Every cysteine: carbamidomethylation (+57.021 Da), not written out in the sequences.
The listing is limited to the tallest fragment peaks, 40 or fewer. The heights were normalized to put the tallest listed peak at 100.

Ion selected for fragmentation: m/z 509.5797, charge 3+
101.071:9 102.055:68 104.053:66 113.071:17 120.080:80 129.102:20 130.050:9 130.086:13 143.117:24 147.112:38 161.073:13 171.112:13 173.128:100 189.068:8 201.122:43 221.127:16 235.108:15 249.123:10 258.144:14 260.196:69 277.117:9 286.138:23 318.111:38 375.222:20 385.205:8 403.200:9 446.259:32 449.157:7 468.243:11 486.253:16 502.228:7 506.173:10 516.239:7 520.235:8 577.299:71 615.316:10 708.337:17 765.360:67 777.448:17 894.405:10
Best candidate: TVGLDFEGMMADIK
Certainty: 99%
PTMs: none
Monoisotopic mass: 1525.7157 Da
Precursor mass error: +1.1 ppm
Bonds covered: 11 of 13
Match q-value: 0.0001
Ion assignments: [(147.112, "y1+"), (260.196, "y2+"), (375.222, "y3+"), (446.259, "y4+"), (577.299, "y5+"), (708.337, "y6+"), (765.360, "y7+"), (894.405, "y8+"), (201.122, "b2+"), (258.144, "b3+"), (486.253, "b5+"), (129.102, "y1-H2O+"), (130.086, "y1-NH3+"), (468.243, "b5-H2O+"), (615.316, "b6-H2O+"), (173.128, "a2+"), (143.117, "internal-GL-CO"), (161.073, "internal-GM-CO"), (171.112, "internal-GL"), (189.068, "internal-GM"), (249.123, "internal-FE-CO"), (277.117, "internal-FE"), (286.138, "internal-GLD"), (318.111, "internal-EGM"), (385.205, "internal-VGLD"), (102.055, "imm. E"), (104.053, "imm. M"), (120.080, "imm. F")]

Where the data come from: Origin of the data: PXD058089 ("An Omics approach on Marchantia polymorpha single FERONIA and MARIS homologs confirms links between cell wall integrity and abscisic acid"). The sample originates from Marchantia polymorpha. Sample details: run type: fraction series; material: thallus with rhizoids; pooled conditions: Tak-1, Tak-2, Mpfer-1, Mpmri-1; extract: strong cation exchange fractionation; fraction: SCX fraction 7. The digesting enzyme was trypsin. Precursors were fragmented using HCD; instrument: Q Exactive Plus.